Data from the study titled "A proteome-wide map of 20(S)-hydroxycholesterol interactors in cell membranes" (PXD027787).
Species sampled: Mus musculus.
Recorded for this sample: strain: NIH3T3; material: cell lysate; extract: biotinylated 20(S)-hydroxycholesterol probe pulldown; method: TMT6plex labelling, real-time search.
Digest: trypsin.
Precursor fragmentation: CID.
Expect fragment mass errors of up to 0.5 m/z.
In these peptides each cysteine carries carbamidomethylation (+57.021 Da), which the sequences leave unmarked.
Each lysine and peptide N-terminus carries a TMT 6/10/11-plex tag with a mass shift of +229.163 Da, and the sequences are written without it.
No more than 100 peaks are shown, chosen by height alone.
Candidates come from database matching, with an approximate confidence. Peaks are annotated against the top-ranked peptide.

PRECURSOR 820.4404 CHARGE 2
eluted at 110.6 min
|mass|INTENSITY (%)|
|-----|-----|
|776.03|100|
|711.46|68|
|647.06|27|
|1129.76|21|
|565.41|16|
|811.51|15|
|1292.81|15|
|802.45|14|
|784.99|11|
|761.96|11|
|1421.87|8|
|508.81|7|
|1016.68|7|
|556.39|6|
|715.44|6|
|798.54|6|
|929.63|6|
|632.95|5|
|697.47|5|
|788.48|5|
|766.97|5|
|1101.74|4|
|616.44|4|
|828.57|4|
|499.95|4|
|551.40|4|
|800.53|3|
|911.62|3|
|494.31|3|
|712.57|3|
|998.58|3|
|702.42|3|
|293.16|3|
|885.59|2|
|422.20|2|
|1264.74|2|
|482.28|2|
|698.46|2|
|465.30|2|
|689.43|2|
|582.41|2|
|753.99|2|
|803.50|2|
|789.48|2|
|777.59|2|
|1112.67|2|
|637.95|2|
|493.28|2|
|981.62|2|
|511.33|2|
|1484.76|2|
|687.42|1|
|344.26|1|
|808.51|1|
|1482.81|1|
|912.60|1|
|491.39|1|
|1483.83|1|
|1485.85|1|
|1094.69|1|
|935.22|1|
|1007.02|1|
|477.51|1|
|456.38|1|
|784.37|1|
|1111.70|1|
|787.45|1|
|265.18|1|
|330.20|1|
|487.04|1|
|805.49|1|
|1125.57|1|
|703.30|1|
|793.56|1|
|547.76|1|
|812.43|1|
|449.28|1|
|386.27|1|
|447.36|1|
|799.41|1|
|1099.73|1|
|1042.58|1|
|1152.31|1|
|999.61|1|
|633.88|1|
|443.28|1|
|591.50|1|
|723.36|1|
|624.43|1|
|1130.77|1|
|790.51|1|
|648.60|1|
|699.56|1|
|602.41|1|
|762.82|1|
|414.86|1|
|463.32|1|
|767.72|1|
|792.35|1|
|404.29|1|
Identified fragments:
y6 711.46
b3 616.44
b4 715.44
b5 828.57
b6 929.63
b7 1016.68
b8 1129.76
b8^2 565.41
b9 1292.81
b9^2 647.06
b10 1421.87
b11^2 776.03
b4-18 697.47
b6-18 911.62
b7-18 998.58
a5 800.53
a8 1101.74
a9 1264.74
y6 iso1 712.57
b8 iso1 1130.77
First choice: RTEVLTSLYEEA (0.99)
Modified residues: only the fixed ones
Molecular formula: C69[13C]4H119N16[15N]O25
Explained intensity: 62%
Bonds covered: 9 of 11
Protein's organism: Bos taurus
Order taken from the database: R1-E3